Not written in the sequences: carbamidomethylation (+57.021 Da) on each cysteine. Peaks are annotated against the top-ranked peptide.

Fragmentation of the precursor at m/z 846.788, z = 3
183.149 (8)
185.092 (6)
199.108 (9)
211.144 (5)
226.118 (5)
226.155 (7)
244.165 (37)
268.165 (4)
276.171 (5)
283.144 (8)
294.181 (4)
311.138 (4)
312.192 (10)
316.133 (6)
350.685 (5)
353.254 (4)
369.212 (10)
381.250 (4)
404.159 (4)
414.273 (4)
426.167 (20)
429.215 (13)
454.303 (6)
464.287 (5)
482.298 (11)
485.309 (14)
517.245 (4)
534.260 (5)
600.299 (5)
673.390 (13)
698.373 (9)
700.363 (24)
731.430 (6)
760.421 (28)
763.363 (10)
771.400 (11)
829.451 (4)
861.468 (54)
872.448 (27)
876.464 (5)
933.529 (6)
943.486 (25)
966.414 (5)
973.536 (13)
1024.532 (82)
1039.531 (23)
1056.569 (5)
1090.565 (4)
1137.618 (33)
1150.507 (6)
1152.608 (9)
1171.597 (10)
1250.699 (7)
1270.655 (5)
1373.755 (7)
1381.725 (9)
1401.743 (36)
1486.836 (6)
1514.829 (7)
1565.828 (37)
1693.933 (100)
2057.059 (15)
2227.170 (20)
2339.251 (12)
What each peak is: 244.17 -> y(2) +PK; 414.27 -> y(4) +GL; 673.39 -> y(7) +GTT; 760.42 -> y(8) +S; 861.47 -> y(9) +T; 1024.53 -> y(10) +Y; 1137.62 -> y(11) +I; 1250.70 -> y(12) +L; 1565.83 -> y(15) +PSM; 1693.93 -> y(16) +K; 2057.06 -> y(19) +TDF; 2227.17 -> y(21) +GL; 199.11 -> b(2) +TP; 312.19 -> b(3) +L; 369.21 -> b(4) +G; 482.30 -> b(5) +L; 698.37 -> b(7) +TD; 973.54 -> b(9) +FK; 1401.74 -> b(13); 1514.83 -> b(14) +I; 226.16 -> y(2)-H2O; 294.18 -> b(3)-H2O; 464.29 -> b(5)-H2O; 1270.66 -> b(12)-H2O; 454.30 -> a(5); 1373.76 -> a(13); 1486.84 -> a(14); 183.15 -> internal PL-CO; 185.09 -> internal PS; 211.14 -> internal PL; 268.17 -> internal PLG; 276.17 -> internal FK; 316.13 -> internal PSM; 381.25 -> internal PLGL; 429.22 -> internal PSML
Peptide: TPLGLTDFKPSMLIYTSGTTGLPK - 99%
PTMs: none | Molecular formula: C116H188N26O35S | Calculated monoisotopic mass: 2537.3451 Da | Explained intensity: 69% | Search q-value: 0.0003 | Protein match: Very long-chain fatty acid transport protein (FAT1, P38225) | Protein's organism: Saccharomyces cerevisiae | Observed mass: 2537.342 Da | Stretches of unproven order: T1-P2, T6-D7, P10-M12, G18-T20, G21-L22, P23-K24

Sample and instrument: The sample was sourced from Saccharomyces cerevisiae. Recorded for this sample: material: affinity pull-down eluate. The protein sample was treated with trypsin for digestion. The spectra were recorded on Orbitrap Fusion Lumos. Peaks come from MaxQuant's processed lists, in which most multiply charged fragments are given as 1+.